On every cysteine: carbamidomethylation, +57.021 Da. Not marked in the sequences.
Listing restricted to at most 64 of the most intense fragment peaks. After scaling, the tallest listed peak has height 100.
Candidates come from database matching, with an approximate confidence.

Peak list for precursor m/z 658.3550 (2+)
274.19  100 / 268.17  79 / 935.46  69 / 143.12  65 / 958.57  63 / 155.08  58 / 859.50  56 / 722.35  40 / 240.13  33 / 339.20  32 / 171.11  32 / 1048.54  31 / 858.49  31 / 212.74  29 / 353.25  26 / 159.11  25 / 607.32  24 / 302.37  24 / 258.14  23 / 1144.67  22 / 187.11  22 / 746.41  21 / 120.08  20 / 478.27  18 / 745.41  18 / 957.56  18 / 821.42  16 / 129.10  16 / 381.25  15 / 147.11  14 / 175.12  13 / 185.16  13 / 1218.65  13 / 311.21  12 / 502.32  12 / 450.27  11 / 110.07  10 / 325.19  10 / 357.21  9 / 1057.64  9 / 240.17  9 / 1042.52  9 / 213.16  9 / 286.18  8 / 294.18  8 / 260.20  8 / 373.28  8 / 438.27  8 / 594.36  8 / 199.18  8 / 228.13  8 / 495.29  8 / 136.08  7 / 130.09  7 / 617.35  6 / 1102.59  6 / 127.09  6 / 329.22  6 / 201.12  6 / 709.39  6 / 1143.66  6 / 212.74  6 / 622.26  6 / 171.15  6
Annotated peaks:
* 274.19 = y2
* 268.17 = b3
* 935.46 = y8
* 143.12 = int(GL-CO)
* 155.08 = b2
* 722.35 = y6
* 171.11 = int(GL)
* 1048.54 = y9
* 353.25 = a4
* 607.32 = y5
* 120.08 = Imm-F
* 478.27 = b5-NH3
* 821.42 = y7
* 381.25 = b4
* 175.12 = y1
* 1218.65 = y11
* 240.17 = a3
* 1042.52 = b10
* 594.36 = b6
* 228.13 = int(IN)
* 495.29 = b5
* 127.09 = a2
* 709.39 = b7
Peptide: PGLINVDFADVR, probability 99%
PTMs: none
Molecular formula: C59H94N16O18
Calculated monoisotopic mass: 1314.6932 Da
Error: +1.7 ppm
Protein: Cell division protein FtsZ (ftsZ, A0A2S6EV62)
Location: 206-217
Precursor neutral mass: 1314.695 Da

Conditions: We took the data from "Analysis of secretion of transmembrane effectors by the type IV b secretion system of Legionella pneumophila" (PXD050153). The sample was obtained from Legionella pneumophila. Digestion protease: trypsin. These are HCD spectra acquired on Q Exactive.